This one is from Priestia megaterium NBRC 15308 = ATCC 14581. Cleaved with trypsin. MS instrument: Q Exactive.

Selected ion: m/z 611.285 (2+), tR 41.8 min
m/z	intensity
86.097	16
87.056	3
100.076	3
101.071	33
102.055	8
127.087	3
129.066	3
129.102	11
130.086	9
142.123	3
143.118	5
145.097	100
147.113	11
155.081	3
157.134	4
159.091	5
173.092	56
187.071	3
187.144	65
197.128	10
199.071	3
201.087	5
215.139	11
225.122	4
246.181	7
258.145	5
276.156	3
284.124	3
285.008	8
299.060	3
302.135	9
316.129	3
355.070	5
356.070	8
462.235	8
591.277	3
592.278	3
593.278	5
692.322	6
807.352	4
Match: TAELDTEWEK
Confidence: very high
PTMs: none
Monoisotopic mass: 1220.5561 Da
Matched intensity: 58%
Backbone bonds with an ion: 8 of 9
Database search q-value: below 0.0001
Order not fixed by the main ion series: T1-A2
Interpreted peaks:
86.097,Imm-L/I
102.055,Imm-E
129.102,y1-H2O
130.086,y1-NH3
145.097,a2
147.113,y1
155.081,b2-H2O
159.091,Imm-W
173.092,b2
201.087,int AE
258.145,y2-H2O
276.156,y2
284.124,b3-H2O
302.135,b3
316.129,int EW
462.235,y3
591.277,y4
692.322,y5
807.352,y6